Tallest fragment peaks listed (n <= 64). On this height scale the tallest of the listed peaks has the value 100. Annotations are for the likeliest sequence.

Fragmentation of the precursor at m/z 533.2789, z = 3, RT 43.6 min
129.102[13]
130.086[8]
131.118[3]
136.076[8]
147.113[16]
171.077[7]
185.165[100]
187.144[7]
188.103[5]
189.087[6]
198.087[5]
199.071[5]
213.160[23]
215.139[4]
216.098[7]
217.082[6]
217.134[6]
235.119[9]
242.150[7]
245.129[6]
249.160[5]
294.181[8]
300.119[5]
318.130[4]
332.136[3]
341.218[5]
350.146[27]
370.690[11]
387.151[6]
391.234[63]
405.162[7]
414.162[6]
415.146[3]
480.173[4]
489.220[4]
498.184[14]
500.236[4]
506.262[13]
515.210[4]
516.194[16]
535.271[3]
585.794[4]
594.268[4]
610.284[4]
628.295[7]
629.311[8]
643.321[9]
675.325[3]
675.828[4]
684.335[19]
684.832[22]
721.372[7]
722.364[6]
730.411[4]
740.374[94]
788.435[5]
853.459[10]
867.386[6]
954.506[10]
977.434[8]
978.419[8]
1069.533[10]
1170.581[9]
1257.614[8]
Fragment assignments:
147.11,y1+
294.18,y2+
391.23,y3+
506.26,y4+
643.32,y5+
740.37,y6+
370.69,y6++
853.46,y7+
954.51,y8+
1069.53,y9+
535.27,y9++
1170.58,y10+
585.79,y10++
1257.61,y11+
629.31,y11++
213.16,b2+
341.22,b3+
129.10,y1-H2O+
130.09,y1-NH3+
722.36,y6-H2O+
684.34,y12-H2O++
684.83,y12-NH3++
185.17,a2+
171.08,int. ST-H2O
187.14,int. TL-CO
188.10,int. QS-CO
189.09,int. ST
198.09,int. QS-H2O
199.07,int. TD-H2O
215.14,int. TL
216.10,int. QS
217.08,int. TD
217.13,int. PF-CO
235.12,int. PH
242.15,int. IQ
245.13,int. PF
300.12,int. TDT-H2O
318.13,int. TDT
350.15,int. PHD
405.16,int. STDT
594.27,int. PHDPF
First choice: VIQSTDTLPHDPFK (99%)
PTMs: none
Monoisotopic mass: 1596.8148 Da
Error: +0.1 ppm
Matched intensity: 81%
Backbone bonds with an ion: 12 of 13
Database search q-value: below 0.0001
From protein: ATPase AAA-type core domain-containing protein (SMUL_0965, A0AA86AMC2)
Protein's organism: Sulfurospirillum multivorans

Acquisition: The study covers Sulfurospirillum multivorans and Sulfurospirillum cavolei NBRC 109482. Conditions of this sample: material: cells; extract: crude extract, short SDS gel cleanup. Protein cleavage by trypsin. The fragmentation method was HCD, and the measurements were made on Orbitrap Fusion.